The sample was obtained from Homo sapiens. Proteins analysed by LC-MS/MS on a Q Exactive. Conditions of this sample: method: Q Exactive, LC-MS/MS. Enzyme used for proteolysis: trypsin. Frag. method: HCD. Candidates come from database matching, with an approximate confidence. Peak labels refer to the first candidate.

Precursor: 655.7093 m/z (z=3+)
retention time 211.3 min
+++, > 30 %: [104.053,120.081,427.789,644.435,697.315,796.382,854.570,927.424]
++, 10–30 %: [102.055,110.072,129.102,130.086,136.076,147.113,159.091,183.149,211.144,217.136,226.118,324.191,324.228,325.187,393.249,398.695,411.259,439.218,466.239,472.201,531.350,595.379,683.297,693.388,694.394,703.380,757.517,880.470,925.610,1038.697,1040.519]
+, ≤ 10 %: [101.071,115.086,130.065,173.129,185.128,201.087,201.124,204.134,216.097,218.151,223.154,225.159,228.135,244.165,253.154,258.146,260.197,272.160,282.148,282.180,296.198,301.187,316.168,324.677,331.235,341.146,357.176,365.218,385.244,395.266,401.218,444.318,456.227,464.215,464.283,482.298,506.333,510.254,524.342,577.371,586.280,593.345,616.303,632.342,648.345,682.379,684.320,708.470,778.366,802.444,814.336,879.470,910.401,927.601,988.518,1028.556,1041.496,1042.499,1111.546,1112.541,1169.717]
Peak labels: 147.113: y1 +K; 260.197: y2 +L; 331.235: y3 +A; 444.318: y4 +I; 531.350: y5 +S; 644.435: y6 +I; 757.517: y7 +L; 854.570: y8 +P; 427.789: y8^2; 925.610: y9 +A; 1038.697: y10 +L; 228.135: b2 +IN; 357.176: b3 +Q[Deamidated]; 472.201: b4 +D; 697.315: b6 +PQ; 796.382: b7 +V; 927.424: b8 +M; 1111.546: b10 +LA; 129.102: y1-H2O; 130.086: y1-NH3; 778.366: b7-H2O; 910.401: b8-NH3; 173.129: internal IS-CO; 183.149: internal PL-CO; 185.128: internal LA; 201.124: internal IS; 211.144: internal PL; 226.118: internal PQ; 272.160: internal SIA; 282.180: internal LAP; 316.168: internal MLA; 324.228: internal PLI; 325.187: internal PQV; 341.146: internal DPQ; 385.244: internal ISIA; 395.266: internal LAPL; 411.259: internal PLIS; 456.227: internal PQVM; 524.342: internal PLISI; 595.379: internal PLISIA; 101.071: Q immonium; 104.053: M immonium
Top candidate: INQ[Deamidated]DPQVMLAPLISIALK
Conf.: low
Next best: IN[Deamidated]QDPQVMLAPLISIALK (low)
These differ only in where the modification sits.
Protein: Phosphoglucomutase-1 (PGM1, P36871)
Residues: 528-545
Organism: Homo sapiens